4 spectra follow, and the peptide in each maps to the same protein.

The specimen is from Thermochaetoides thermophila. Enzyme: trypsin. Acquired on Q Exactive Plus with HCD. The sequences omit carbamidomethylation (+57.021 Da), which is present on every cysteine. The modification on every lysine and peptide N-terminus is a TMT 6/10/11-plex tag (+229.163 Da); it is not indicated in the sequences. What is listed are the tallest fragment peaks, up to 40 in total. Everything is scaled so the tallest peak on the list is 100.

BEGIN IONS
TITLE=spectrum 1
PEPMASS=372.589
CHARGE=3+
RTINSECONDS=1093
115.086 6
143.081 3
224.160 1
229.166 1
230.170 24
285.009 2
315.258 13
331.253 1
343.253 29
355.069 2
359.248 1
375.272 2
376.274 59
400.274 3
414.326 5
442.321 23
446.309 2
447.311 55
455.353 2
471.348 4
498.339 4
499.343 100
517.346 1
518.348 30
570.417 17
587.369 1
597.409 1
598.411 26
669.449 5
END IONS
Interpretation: LVGVAAK
How sure: 0.99
Marked peaks: b3 (499.343), y1 (376.274), y2 (447.311), y3 (518.348), b1 (343.253), b4 (598.411), tag ion (230.170), b2 (442.321), a4 (570.417), a1 (315.258), int(AA-CO) (115.086), b5 (669.449), a2 (414.326), a3 (471.348), int(AA) (143.081), y1-NH3 (359.248), y2 2+ (224.160)

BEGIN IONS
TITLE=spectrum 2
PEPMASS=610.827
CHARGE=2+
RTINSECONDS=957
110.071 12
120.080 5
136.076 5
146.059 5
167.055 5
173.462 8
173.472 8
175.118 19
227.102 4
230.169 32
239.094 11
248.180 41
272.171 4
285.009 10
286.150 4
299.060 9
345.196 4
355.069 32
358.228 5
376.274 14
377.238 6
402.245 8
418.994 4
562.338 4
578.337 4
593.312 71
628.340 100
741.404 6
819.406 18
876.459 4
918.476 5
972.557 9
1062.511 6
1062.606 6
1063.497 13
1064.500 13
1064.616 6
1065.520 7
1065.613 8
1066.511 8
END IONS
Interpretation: FTDPEVQR
How sure: 0.98
Marked peaks: y5 (628.340), b3 (593.312), tag ion (230.169), y1 (175.118), b5 (819.406), y3 (402.245), b1 (377.238), b6 (918.476), F immonium (120.080), y2-NH3 (286.150), int(PE) (227.102)

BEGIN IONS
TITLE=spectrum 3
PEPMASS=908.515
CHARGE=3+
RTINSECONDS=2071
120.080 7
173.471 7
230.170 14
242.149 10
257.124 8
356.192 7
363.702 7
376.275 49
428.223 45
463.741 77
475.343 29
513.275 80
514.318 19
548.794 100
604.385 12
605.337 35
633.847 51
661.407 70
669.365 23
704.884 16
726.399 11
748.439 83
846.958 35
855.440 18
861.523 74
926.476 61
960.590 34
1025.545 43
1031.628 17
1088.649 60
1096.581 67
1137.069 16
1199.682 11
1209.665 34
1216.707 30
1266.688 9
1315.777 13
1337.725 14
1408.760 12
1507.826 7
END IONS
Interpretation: AVNPDEAVAIGAAVQGAVLSGEVK
How sure: 0.99
Marked peaks: y5 (748.439), y6 (861.523), y4 (661.407), b9 (1096.581), b7 (926.476), y9 (1088.649), y1 (376.275), b8 (1025.545), b10 (1209.665), y7 (960.590), y10 (1216.707), y2 (475.343), b3 (514.318), b6 (855.440), y8 (1031.628), tag ion (230.170), b12 (1337.725), y11 (1315.777), b13 (1408.760), y3 (604.385), y10-NH3 (1199.682), b5 (726.399), int(AVA) (242.149), b11 (1266.688), int(QGA) (257.124), b14 (1507.826), int(AVQG) (356.192)

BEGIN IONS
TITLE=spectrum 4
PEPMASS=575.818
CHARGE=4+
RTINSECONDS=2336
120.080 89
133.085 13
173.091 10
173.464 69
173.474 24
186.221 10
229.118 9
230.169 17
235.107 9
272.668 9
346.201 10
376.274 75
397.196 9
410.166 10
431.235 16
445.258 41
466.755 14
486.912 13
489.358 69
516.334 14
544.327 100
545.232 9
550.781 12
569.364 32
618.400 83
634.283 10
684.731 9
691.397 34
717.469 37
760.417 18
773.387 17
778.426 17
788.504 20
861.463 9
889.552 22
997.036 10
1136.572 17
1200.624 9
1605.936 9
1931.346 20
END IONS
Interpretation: SQVFSTAADFQTAVEIK
How sure: 0.99
Marked peaks: b3 (544.327), F immonium (120.080), y3 (618.400), y1 (376.274), y2 (489.358), b2 (445.258), y4 (717.469), b4 (691.397), y6 (889.552), y5 (788.504), b5-H2O (760.417), b9 (1136.572), tag ion (230.169), b5 (778.426), a3 (516.334), int(TA) (173.091), int(VE) (229.118), b6-H2O (861.463), int(FS) (235.107)

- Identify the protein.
  Iron-sulfur cluster biogenesis chaperone, mitochondrial (CTHT_0033740, G0S5V3, Chaetomium thermophilum).

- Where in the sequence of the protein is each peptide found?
  LVGVAAK (88-94), FTDPEVQR (116-123), AVNPDEAVAIGAAVQGAVLSGEVK (398-421), SQVFSTAADFQTAVEIK (457-473).

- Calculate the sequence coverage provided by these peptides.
  Residue count: 56 covered of 663 total (8%).